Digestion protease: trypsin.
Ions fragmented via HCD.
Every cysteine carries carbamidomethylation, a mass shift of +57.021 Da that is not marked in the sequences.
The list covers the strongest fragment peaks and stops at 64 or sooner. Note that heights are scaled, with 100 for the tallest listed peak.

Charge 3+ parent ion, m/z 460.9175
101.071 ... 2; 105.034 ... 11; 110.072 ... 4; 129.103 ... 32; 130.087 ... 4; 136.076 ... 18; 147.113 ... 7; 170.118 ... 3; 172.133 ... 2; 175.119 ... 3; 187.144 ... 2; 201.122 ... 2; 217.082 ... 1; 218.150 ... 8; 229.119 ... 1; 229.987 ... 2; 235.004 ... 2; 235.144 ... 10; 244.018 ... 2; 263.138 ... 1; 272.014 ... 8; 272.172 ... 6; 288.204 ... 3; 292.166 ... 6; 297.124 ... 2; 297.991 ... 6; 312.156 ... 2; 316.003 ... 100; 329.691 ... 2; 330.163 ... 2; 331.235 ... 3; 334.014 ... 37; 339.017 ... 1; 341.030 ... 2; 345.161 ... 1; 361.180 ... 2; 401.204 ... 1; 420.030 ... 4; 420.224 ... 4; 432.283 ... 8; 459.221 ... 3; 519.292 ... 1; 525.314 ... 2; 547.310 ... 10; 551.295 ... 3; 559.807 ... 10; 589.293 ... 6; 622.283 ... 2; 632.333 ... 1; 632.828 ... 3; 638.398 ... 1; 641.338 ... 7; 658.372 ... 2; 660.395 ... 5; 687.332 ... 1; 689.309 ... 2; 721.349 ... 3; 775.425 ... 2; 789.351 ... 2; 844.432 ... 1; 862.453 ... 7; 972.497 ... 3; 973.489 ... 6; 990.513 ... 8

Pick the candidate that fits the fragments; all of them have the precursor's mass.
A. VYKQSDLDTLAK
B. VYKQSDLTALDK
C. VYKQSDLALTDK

A. Count the b and y ions that match: 15 for A, 12 for B and 12 for C.

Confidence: 0.99
Peak annotations:
imm. Q	101.071
y1-H2O	129.103
y1-NH3	130.087
imm. Y	136.076
y1	147.113
y2-NH3	201.122
y2	218.150
a2	235.144
b2	263.138
y3	331.235
b6++	361.180
internal-DTLA	401.204
internal-YKQ	420.224
y4	432.283
internal-KQSD	459.221
b4	519.292
y5	547.310
y10-NH3++	551.295
y10++	559.807
b5-NH3	589.293
y11-H2O++	632.333
y11-NH3++	632.828
y11++	641.338
y6	660.395
b6	721.349
y7	775.425
y8	862.453
y9-H2O	972.497
y9-NH3	973.489
y9	990.513